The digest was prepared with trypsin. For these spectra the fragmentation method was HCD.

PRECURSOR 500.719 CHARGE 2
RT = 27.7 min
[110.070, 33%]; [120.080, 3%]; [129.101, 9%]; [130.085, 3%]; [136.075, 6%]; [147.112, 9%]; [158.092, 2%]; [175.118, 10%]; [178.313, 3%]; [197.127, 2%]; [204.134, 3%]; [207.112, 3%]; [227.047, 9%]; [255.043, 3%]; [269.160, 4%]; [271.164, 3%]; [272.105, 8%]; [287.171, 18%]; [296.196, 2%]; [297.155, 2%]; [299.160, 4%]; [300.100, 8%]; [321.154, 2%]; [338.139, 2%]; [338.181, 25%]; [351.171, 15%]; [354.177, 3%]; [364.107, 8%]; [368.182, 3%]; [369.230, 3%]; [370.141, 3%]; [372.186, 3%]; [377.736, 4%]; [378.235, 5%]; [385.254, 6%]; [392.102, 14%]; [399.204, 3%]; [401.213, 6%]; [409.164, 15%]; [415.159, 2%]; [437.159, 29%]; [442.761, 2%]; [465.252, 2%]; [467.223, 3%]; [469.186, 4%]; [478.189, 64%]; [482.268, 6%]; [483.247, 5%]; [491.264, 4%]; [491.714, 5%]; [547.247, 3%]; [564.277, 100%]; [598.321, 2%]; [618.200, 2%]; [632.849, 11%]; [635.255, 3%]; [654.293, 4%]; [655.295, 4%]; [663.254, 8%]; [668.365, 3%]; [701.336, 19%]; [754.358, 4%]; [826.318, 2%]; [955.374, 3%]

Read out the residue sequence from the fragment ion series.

The 2+ precursor ion, m/z 500.719, has neutral mass 999.423 Da.

y ions read from the C-terminal end; the starting point is water plus a proton (19.018):
y1 175.118: +156.100 = R
y2 338.181: +163.063 = Y
y3 467.223: +129.042 = E
y4 564.277: +97.054 = P
y5 701.336: +137.059 = H
Last y ion to MH+: 299.09 = a mass that would fit A + C(+125.05)

Beginning at a proton (1.007), read the b ions from the N-terminus:
b2 300.100: +299.093 = a mass that would fit A + C(+125.05)
b3 437.159: +137.059 = H
b5 663.254: +226.095 = a mass that would fit E + P
b6 826.318: +163.064 = Y
Last b ion to whole peptide (MH+, less water): 156.10 = R

Result: <gap 299.093>HPEYR, incomplete where a mass is shown.

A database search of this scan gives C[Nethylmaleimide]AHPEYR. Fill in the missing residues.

- C[Nethylmaleimide]A: calculated 299.094, observed 299.093
Peptide mass: 999.423 Da (calculated).

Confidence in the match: firm, 99%
Peak identities: 564.28 = y4; 110.07 = immonium H; 437.16 = b3; 338.18 = y2; 701.34 = y5; 409.16 = a3; 351.17 = y5++; 175.12 = y1; 300.10 = b2; 663.25 = b5; 272.11 = a2; 136.08 = immonium Y; 491.71 = precursor-H2O++; 754.36 = y6-H2O; 547.25 = y4-NH3; 467.22 = y3; 635.26 = a5; 826.32 = b6; 158.09 = y1-NH3; 321.15 = y2-NH3